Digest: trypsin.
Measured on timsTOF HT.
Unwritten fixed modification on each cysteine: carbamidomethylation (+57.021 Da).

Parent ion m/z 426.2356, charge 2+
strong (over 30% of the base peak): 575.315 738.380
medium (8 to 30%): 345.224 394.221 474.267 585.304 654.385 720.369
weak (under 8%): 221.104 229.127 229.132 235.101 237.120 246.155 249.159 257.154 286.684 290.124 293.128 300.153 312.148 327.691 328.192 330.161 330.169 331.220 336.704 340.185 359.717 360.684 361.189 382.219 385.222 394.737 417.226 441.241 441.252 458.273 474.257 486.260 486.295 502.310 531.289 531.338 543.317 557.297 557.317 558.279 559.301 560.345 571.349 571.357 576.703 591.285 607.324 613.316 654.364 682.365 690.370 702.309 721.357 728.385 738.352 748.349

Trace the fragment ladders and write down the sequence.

The precursor sits at m/z 426.2356 with charge 2+, so the neutral mass is 850.457 Da.

For the y series, read from the C-terminus and start from water plus a proton (19.018):
y2 246.155: +227.137 = possibly A + R, or L/I + N, or Q + V (order not shown)
y3 345.224: +99.069 = V
y4 474.267: +129.043 = E
y5 575.315: +101.048 = T
y6 738.380: +163.065 = Y
Remaining mass between the last y ion and MH+: 113.08 = L/I

What the steps support is LYTEV(227.137 Da); they leave the rest open. Each L may be isoleucine.

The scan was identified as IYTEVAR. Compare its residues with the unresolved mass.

AR weighs 227.138, for the gap of 227.137.
Calculated mass 850.455 Da; observed 850.457 Da.

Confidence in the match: 0.99
Fragment annotation:
- y2+, 246.155
- y3+, 345.224
- y4+, 474.267
- y5+, 575.315
- y6+, 738.380
- y2-NH3+, 229.132
- y4-NH3++, 229.127
- y5-H2O+, 557.297
- y6-H2O+, 720.369
- y6-NH3+, 721.357
- y6-H2O++, 360.684
- a2+, 249.159
- p-H2O++, 417.226
- TEV internal, 330.169